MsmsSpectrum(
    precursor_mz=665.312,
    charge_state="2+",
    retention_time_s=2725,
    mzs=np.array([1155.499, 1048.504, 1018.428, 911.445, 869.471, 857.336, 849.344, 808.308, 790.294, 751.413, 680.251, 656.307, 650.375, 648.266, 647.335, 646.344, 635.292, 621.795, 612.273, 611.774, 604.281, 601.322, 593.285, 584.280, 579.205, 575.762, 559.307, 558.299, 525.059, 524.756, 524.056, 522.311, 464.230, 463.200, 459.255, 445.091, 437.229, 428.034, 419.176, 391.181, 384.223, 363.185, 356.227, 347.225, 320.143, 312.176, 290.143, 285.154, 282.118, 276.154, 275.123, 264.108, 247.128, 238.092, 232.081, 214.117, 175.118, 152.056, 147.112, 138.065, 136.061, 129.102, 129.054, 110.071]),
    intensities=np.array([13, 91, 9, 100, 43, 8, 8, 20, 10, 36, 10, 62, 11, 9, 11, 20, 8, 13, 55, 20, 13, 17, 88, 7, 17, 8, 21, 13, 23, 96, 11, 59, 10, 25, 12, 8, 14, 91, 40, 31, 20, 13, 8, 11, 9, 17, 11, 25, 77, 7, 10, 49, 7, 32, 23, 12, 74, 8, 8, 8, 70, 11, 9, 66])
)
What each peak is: {"175.12": "y1 +R", "312.18": "y2 +H", "522.31": "y4 +PL", "650.38": "y5 +Q", "751.41": "y6 +T", "911.45": "y7 +C[Carbamidomethyl]", "1048.50": "y8 +H", "524.76": "y8++", "593.29": "y9++ +H", "621.80": "y10++ +G", "282.12": "b3 +SGH", "419.18": "b4 +H", "579.21": "b5 +C[Carbamidomethyl]", "680.25": "b6 +T", "808.31": "b7 +Q", "1155.50": "b10 +PLH", "584.28": "y9-H2O++", "264.11": "b3-H2O", "790.29": "b7-H2O", "391.18": "a4", "656.31": "p-H2O++", "247.13": "internal HH-CO", "275.12": "internal HH", "110.07": "imm(H)"}
Call: SGHHC[Carbamidomethyl]TQPLHR
Certainty: 0.99
Molecular formula: C54H84N22O16S | Theoretical neutral mass: 1328.6156 Da | Bonds covered: 9 of 10 | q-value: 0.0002 | Order taken from the database: P8-L9

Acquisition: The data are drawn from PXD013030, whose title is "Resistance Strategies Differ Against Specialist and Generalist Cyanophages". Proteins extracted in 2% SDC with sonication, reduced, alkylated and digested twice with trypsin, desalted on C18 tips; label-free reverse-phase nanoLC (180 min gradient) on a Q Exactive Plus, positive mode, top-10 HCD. Sample conditions: organism: Synechococcus; treatment: cyanophage infection. Protease used: trypsin. Fragmentation method: HCD.